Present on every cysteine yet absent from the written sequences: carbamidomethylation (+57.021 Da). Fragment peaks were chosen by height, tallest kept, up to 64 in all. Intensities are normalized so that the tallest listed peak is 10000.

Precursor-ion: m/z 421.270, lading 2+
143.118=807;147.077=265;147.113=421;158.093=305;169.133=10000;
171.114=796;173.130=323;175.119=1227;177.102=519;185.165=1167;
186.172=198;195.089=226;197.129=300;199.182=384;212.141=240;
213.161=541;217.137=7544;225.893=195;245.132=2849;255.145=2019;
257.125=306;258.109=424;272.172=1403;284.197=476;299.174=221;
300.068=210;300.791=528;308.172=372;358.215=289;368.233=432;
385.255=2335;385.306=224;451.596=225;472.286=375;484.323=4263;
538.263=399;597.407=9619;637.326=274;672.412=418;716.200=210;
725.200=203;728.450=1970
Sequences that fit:
- LMLVLPR (confidence 0.99)
Mods: none
Theoretical neutral mass: 840.5255 Da
Backbone bonds with an ion: 6 of 6
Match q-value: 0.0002
Observed mass: 840.525 Da
Marked peaks:
143.118=807 [?];147.077=265 [?];147.113=421 [?];158.093=305 [y1-NH3];169.133=10000 [?];
171.114=796 [?];173.130=323 [?];175.119=1227 [y1];177.102=519 [?];185.165=1167 [int(LV-CO)];
186.172=198 [?];195.089=226 [?];197.129=300 [?];199.182=384 [?];212.141=240 [?];
213.161=541 [int(LV)];217.137=7544 [a2];225.893=195 [?];245.132=2849 [b2];255.145=2019 [y2-NH3];
257.125=306 [?];258.109=424 [?];272.172=1403 [y2];284.197=476 [?];299.174=221 [?];
300.068=210 [?];300.791=528 [?];308.172=372 [?];358.215=289 [b3];368.233=432 [y3-NH3];
385.255=2335 [y3];385.306=224 [?];451.596=225 [?];472.286=375 [?];484.323=4263 [y4];
538.263=399 [?];597.407=9619 [y5];637.326=274 [?];672.412=418 [?];716.200=210 [?];
725.200=203 [?];728.450=1970 [y6]

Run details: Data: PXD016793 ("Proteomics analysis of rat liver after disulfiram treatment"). Origin (species): Rattus norvegicus. Sample details: strain: Sprague-Dawley; material: liver; treatment: none (standard diet alone); dose: 0 mg/kg body weight; medium: standard diet; time: 12 weeks. Cleavage enzyme: trypsin. Instrument = Q Exactive; fragmentation = HCD.